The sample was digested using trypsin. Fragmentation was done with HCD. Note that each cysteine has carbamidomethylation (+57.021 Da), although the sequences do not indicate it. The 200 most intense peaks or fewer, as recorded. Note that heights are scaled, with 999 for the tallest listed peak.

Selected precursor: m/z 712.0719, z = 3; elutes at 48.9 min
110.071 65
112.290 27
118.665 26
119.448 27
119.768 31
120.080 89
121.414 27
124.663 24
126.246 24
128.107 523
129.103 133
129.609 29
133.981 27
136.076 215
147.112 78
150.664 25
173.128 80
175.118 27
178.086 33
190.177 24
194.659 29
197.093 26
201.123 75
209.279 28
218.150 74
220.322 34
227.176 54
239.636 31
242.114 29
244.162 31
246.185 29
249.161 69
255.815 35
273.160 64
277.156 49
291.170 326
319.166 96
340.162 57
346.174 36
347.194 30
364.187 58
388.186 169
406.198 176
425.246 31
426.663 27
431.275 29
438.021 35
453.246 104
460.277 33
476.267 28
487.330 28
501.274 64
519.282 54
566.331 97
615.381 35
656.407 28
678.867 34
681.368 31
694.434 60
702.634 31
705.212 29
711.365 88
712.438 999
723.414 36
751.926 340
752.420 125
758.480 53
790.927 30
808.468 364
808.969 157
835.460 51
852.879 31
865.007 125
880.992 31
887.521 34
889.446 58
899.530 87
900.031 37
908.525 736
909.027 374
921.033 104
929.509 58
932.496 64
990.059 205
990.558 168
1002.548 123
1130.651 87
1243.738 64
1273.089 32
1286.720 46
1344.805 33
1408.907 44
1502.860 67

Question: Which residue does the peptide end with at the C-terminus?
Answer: K, lysine.

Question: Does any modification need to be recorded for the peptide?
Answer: Yes, acetylation on the N-terminus.

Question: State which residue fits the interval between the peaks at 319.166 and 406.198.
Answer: Difference 87.032, in line with serine (S) (residue mass 87.032).

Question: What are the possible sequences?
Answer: [Acetyl]-LYSILGTTLKDEGKLLEAK (prob. 0.99)

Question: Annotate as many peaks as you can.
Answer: 128.107 is a(1); 129.103 is y(1)-H2O; 136.076 is imm. Y; 147.112 is y(1); 201.123 is y(2)-NH3; 218.150 is y(2); 227.176 is internal-IL; 291.170 is a(2); 319.166 is b(2); 346.174 is internal-YSI-H2O; 347.194 is y(3); 364.187 is internal-YSI; 388.186 is b(3)-H2O; 406.198 is b(3); 460.277 is y(4); 501.274 is b(4)-H2O; 519.282 is b(4); 723.414 is y(13)^2; 751.926 is y(14)^2; 758.480 is y(7); 808.468 is y(15)^2; 808.969 is y(15)^2 M+1; 865.007 is y(16)^2; 887.521 is y(8); 908.525 is y(17)^2; 909.027 is y(17)^2 M+1; 990.059 is y(18)^2; 990.558 is y(18)^2 M+1; 1002.548 is y(9); 1130.651 is y(10); 1243.738 is y(11)

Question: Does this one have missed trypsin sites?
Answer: The chain stayed uncut after K10 and K14, which makes 2.

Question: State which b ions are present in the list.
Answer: b2, b3 and b4.